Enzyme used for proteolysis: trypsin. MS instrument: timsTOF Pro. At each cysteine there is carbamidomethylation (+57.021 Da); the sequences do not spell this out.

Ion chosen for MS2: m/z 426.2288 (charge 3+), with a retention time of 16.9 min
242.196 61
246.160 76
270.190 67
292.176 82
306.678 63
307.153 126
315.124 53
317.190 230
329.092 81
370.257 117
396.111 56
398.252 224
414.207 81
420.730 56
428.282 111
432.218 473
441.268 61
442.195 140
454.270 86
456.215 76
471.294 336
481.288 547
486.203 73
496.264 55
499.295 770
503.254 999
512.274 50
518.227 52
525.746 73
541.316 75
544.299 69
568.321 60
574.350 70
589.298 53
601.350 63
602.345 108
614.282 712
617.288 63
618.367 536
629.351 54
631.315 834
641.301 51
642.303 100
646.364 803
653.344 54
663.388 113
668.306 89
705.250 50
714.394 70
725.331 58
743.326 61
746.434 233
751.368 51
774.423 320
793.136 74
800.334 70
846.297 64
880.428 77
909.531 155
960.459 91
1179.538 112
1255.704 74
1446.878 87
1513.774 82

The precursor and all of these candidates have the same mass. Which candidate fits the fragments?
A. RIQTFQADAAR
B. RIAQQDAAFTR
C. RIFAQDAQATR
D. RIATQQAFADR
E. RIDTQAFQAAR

Option A, RIQTFQADAAR.

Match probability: 99%
Peak labels:
a2: 242.196
y2: 246.160
b2: 270.190
y6-H2O 2+: 307.153
y3: 317.190
a3: 370.257
b3: 398.252
y4-H2O: 414.207
y4: 432.218
b4-H2O: 481.288
b4: 499.295
y5: 503.254
y6-NH3: 614.282
a5: 618.367
y6: 631.315
b5: 646.364
b6: 774.423